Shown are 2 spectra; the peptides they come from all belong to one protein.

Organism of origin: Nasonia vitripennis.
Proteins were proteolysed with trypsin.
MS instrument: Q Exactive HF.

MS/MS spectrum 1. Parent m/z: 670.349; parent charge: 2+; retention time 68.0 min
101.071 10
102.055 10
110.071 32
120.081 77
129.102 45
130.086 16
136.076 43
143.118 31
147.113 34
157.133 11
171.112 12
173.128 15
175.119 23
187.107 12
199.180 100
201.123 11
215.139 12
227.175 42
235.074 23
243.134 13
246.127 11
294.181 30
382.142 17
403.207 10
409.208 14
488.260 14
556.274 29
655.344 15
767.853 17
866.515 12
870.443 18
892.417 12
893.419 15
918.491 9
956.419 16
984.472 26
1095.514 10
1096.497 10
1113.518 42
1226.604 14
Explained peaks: 101.071 = imm Q, 102.055 = imm E, 120.081 = imm F, 129.102 = y1-H2O, 130.086 = y1-NH3, 147.113 = y1, 199.180 = a2, 215.139 = int(LE-CO), 227.175 = b2, 243.134 = int(LE), 294.181 = y2, 409.208 = y3, 556.274 = y4, 655.344 = y5, 870.443 = y7, 984.472 = y8, 1095.514 = y9-H2O, 1096.497 = y9-NH3, 1113.518 = y9, 1226.604 = y10
Hits: {"ILENSQVFDFK": "99%"}

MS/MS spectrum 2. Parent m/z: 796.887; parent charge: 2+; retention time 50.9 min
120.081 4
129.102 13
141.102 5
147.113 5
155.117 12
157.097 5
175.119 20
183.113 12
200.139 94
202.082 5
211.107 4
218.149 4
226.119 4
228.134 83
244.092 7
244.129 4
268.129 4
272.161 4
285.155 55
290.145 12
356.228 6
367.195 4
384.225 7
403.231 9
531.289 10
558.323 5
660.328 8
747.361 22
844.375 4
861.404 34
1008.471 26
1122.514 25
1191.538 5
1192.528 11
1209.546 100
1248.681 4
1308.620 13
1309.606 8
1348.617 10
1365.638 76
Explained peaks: 120.081 = imm F, 129.102 = int(GV-CO), 157.097 = int(GV), 175.119 = y1, 200.139 = a2, 202.082 = int(SN), 211.107 = b2-NH3, 226.119 = int(GVS-H2O), 228.134 = b2, 244.129 = int(GVS), 268.129 = b3-NH3, 285.155 = b3, 290.145 = y2, 356.228 = a4, 367.195 = b4-NH3, 384.225 = b4, 403.231 = y3, 531.289 = y4, 660.328 = y5, 747.361 = y6, 844.375 = y7-NH3, 861.404 = y7, 1008.471 = y8, 1122.514 = y9, 1191.538 = y10-H2O, 1192.528 = y10-NH3, 1209.546 = y10, 1308.620 = y11, 1348.617 = y12-NH3, 1365.638 = y12
Hits: {"NIGVSNFNSEQIDR": "99%"}

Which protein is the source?
NADP-dependent oxidoreductase domain-containing protein (A0A7M6UVA9).

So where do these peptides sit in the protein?
NIGVSNFNSEQIDR (160-173), ILENSQVFDFK (272-282).

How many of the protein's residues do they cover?
Covered: 25 of 318 residues = 8%.